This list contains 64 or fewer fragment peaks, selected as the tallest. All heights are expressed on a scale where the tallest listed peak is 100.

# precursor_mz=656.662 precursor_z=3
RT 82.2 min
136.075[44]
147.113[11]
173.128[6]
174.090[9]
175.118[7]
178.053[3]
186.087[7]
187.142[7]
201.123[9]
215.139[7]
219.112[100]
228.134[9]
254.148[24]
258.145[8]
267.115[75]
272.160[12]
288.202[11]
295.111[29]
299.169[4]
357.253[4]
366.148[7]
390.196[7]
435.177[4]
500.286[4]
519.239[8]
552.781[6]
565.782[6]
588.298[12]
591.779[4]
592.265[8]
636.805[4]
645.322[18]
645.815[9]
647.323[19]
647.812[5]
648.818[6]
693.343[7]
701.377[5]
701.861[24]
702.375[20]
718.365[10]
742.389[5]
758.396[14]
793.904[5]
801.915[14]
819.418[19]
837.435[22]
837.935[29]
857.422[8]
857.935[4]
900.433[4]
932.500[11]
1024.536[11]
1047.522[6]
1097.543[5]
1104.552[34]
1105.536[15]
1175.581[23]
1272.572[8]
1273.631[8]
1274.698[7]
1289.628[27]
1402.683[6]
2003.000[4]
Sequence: YMASLLNAGDLTAKENEK
Posterior probability: 99%
Mods: none | Elemental formula: C84H138N22O30S | Explained intensity: 66% | Species: Bacillus atrophaeus | Stretches of unproven order: Y1-M2, N16-E17
Peaks accounted for: 147.113 (y1), 390.196 (y3), 519.239 (y4), 647.323 (y5), 718.365 (y6), 819.418 (y7), 932.500 (y8), 1047.522 (y9), 1104.552 (y10), 552.781 (y10^2), 1175.581 (y11), 588.298 (y11^2), 1289.628 (y12), 645.322 (y12^2), 701.861 (y13^2), 758.396 (y14^2), 801.915 (y15^2), 837.435 (y16^2), 295.111 (b2), 366.148 (b3), 258.145 (y2-H2O), 636.805 (y12-NH3^2), 693.343 (y13-NH3^2), 267.115 (a2), 173.128 (int. SL-CO), 186.087 (int. NA), 187.142 (int. LT-CO), 201.123 (int. SL), 215.139 (int. LT), 228.134 (int. LN), 254.148 (int. ASL-H2O), 272.160 (int. ASL), 299.169 (int. LNA), 136.075 (Y immonium), 837.935 (y16^2 iso1)

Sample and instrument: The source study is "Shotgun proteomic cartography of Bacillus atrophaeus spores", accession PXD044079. The sample was sourced from Bacillus atrophaeus ATCC 9372. Sample conditions: strain: ATCC 9372; material: spores; extract: SDS-PAGE single band, trypsin digest. The sample was digested using trypsin. Spectrometer: Q Exactive HF.